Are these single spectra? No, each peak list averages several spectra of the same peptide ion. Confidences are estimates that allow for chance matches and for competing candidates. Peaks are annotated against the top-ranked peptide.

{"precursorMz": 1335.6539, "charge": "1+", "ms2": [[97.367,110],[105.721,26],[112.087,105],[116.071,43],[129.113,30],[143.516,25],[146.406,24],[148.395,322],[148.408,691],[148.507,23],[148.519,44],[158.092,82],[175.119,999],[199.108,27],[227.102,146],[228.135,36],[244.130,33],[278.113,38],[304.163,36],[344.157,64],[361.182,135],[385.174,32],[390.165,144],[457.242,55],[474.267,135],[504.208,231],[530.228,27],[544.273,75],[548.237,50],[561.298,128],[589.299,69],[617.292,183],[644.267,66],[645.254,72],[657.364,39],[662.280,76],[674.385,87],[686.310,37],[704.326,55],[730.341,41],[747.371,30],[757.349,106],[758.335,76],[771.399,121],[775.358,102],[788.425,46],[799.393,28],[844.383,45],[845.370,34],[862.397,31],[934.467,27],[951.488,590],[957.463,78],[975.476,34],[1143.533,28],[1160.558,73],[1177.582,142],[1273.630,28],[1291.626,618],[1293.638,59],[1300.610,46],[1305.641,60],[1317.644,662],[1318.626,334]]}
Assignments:
- y1 +R, 175.12
- y2 +E, 304.16
- y3 +G, 361.18
- y4 +L, 474.27
- y5 +S, 561.30
- y6 +I, 674.39
- y7 +N, 788.43
- y8 +Y, 951.49
- y10 +PE, 1177.58
- b4, 385.17
- b5 +Y, 548.24
- b6 +N, 662.28
- b7 +I, 775.36
- b8 +S, 862.40
- b9 +L, 975.48
- y7-NH3, 771.40
- y8-NH3, 934.47
- y10-NH3, 1160.56
- b6-H2O, 644.27
- b6-NH3, 645.25
- b7-H2O, 757.35
- b7-NH3, 758.34
- b8-H2O, 844.38
- b8-NH3, 845.37
- b9-H2O, 957.46
- b11-H2O, 1143.53
- a3, 228.14
- a7, 747.37
- precursor-H2O, 1317.64
- precursor-NH3, 1318.63
- TP internal, 199.11
- PE internal, 227.10
- YN internal, 278.11
- PEY internal, 390.17
- PEYN internal, 504.21
- PEYNI internal, 617.29
- PEYNIS internal, 704.33
- immonium R-NH3, 112.09
- immonium R, 129.11
ID: GTPEYNISLGER, near certain
Formula: C57H90N16O21
Monoisotopic mass: 1334.6466 Da
Explained intensity: 67%
Backbone bonds with an ion: 9 of 11
Order not fixed by the main ion series: G1-T2, P3-E4

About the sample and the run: Source organism: Escherichia coli. Acquired with HCD fragmentation.